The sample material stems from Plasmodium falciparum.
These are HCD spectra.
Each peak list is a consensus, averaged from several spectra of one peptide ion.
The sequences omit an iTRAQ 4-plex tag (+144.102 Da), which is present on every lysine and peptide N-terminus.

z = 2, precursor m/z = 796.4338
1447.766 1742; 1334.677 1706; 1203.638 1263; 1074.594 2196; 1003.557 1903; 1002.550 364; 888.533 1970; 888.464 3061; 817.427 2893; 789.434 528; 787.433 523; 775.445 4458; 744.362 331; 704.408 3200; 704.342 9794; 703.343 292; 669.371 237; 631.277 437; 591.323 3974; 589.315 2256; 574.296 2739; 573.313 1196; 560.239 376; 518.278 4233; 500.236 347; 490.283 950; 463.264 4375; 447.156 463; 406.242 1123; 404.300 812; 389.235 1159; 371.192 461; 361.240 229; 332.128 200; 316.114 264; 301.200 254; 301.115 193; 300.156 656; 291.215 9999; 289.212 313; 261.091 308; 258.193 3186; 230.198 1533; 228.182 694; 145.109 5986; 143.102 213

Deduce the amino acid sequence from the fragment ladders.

With a charge of 2+, the precursor at m/z 796.4338 amounts to 1590.853 Da as a neutral molecule.

y ladder from the C-terminus, baseline water + proton = 19.018:
y1 291.215: +272.197 = K(+144.10)
y2 406.242: +115.027 = D
y3 463.264: +57.022 = G
y4 591.323: +128.059 = Q
y5 704.408: +113.085 = L/I
y6 775.445: +71.037 = A
y7 888.533: +113.088 = L/I
y8 1003.557: +115.024 = D
y9 1074.594: +71.037 = A
y10 1203.638: +129.044 = E
y11 1334.677: +131.039 = M
The last y ion falls 257.18 short of MH+, which corresponds to L/I with the terminal +144.10

From the N-terminus, the b series, with one proton (1.007) as its origin:
b1 258.193: +257.186 = L/I with the terminal +144.10
b2 389.235: +131.042 = M
b3 518.278: +129.043 = E
b4 589.315: +71.037 = A
b5 704.342: +115.027 = D
b6 817.427: +113.085 = L/I
b7 888.464: +71.037 = A

Peptide match LMEADIAIQGDK; calc. mass 1590.853 Da. The steps do not tell L from I, so the letters chosen there are not shown by the ladders.

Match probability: 0.99
Peak identities: 145.109: cleaved tag | 230.198: a1 | 258.193: b1 | 261.091: internal-ME | 291.215: y1 | 300.156: internal-ADI | 301.115: internal-QGD | 316.114: internal-EAD | 332.128: internal-MEA | 361.240: a2 | 371.192: internal-ADIA | 389.235: b2 | 406.242: y2 | 447.156: internal-MEAD | 463.264: y3 | 490.283: a3 | 518.278: b3 | 573.313: y4-H2O | 574.296: y4-NH3 | 589.315: b4 | 591.323: y4 | 704.342: b5 | 704.408: y5 | 775.445: y6 | 787.433: parent-H2O^2 | 789.434: a6 | 817.427: b6 | 888.464: b7 | 888.533: y7 | 1003.557: y8 | 1074.594: y9 | 1203.638: y10 | 1334.677: y11